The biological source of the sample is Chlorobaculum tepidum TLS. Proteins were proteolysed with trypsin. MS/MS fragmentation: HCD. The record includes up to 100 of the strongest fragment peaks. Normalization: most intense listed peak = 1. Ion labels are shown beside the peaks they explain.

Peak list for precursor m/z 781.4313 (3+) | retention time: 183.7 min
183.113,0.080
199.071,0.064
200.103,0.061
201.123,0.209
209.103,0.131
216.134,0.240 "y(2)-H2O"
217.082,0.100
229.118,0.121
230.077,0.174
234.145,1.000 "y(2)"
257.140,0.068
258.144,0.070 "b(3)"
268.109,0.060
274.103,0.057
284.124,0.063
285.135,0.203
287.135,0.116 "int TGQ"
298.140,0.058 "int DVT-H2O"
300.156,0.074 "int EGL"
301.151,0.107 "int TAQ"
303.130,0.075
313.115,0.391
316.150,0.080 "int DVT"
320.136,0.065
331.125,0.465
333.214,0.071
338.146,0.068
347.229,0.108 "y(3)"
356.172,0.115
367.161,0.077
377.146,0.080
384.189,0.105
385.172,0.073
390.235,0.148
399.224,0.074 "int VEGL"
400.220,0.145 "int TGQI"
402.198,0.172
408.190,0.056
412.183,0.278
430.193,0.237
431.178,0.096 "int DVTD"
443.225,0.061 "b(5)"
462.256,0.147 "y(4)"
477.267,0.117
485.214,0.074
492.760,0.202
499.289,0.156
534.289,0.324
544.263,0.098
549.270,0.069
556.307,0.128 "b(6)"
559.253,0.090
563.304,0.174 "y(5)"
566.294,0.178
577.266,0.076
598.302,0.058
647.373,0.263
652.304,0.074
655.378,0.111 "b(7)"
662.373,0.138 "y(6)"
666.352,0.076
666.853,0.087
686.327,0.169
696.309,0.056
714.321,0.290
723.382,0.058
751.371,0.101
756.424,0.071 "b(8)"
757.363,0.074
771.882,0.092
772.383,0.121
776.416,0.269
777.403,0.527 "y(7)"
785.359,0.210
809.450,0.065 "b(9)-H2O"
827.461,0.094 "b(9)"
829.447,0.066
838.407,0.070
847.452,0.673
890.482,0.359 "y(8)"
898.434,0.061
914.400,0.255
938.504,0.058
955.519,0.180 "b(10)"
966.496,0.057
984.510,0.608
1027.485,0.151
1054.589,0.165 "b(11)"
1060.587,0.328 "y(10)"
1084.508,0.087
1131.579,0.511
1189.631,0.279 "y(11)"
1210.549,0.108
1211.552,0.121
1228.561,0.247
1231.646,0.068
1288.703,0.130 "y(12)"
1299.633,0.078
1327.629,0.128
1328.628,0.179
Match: GVTGQIVTAQVVEGLIDVTDISK
Estimated confidence: very strong, 99%
Modifications: none | Matched intensity: 32% | Bond coverage: 17 of 22 | Source protein: Triosephosphate isomerase (tpiA, Q8KCH7) | Residues: 133-155 | Protein's organism: Chlorobaculum tepidum | Order taken from the database: G1-T3, G4-Q5, G14-L15, S22-K23